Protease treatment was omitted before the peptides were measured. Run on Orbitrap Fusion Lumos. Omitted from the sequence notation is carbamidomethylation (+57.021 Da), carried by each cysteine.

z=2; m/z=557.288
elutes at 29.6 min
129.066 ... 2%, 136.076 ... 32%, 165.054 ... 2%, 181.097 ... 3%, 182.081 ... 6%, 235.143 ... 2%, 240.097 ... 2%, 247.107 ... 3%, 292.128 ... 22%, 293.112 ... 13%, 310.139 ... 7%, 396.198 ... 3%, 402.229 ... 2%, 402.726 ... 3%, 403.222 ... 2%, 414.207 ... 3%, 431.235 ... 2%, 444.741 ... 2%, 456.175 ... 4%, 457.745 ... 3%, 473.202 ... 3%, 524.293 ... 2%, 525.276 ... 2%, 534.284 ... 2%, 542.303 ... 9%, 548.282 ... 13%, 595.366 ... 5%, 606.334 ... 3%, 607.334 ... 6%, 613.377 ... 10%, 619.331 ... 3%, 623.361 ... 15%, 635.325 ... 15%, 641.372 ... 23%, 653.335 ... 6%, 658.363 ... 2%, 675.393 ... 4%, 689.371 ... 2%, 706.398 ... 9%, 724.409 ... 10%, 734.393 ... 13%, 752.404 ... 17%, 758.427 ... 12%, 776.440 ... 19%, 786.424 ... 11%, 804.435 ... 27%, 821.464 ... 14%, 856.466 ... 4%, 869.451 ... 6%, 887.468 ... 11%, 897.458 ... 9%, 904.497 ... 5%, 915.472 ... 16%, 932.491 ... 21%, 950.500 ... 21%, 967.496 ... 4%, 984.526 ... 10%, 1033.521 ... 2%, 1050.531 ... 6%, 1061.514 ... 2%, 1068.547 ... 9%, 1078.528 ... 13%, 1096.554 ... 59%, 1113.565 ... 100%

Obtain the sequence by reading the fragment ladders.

With m/z 557.288 and charge 2+, the precursor has a neutral mass of 1112.561 Da.

y-ion ladder, read starting at the C-terminus, from H2O plus a proton (19.018):
y1 182.081: +163.063 = Y
y2 310.139: +128.058 = Q
y3 473.202: +163.063 = Y
y? 856.466: +383.264 = a gap, not read here
y? 984.526: +128.060 = Q
Gap from the last y ion to MH+: 129.04 = E

b-ion series, N-terminus onward, starting at 1.007 (a proton):
b? 414.207: +413.200 = a gap, not read here
b? 542.303: +128.096 = K
b? 641.372: +99.069 = V
b? 804.435: +163.063 = Y
b? 932.491: +128.056 = Q
From the end of the b ladder to the whole peptide (MH+, less water): 163.07 = Y

The complement of y 856.466 lies 156.10 from b 414.207: R

The sequence assigned to this spectrum is EQRKVYQY, and its computed mass is 1112.561 Da.

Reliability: 0.99
Assigned peaks: 136.076 Imm-Y, 182.081 y1, 240.097 b2-H2O, 292.128 y2-H2O, 293.112 y2-NH3, 310.139 y2, 396.198 b3-H2O, 414.207 b3, 456.175 y3-NH3, 457.745 b7-H2O^2+, 473.202 y3, 524.293 b4-H2O, 525.276 b4-NH3, 542.303 b4, 548.282 parent-H2O^2+, 613.377 a5, 623.361 b5-H2O, 641.372 b5, 776.440 a6, 786.424 b6-H2O, 804.435 b6, 856.466 y6, 904.497 a7, 915.472 b7-NH3, 932.491 b7, 967.496 y7-NH3, 984.526 y7, 1113.565 parent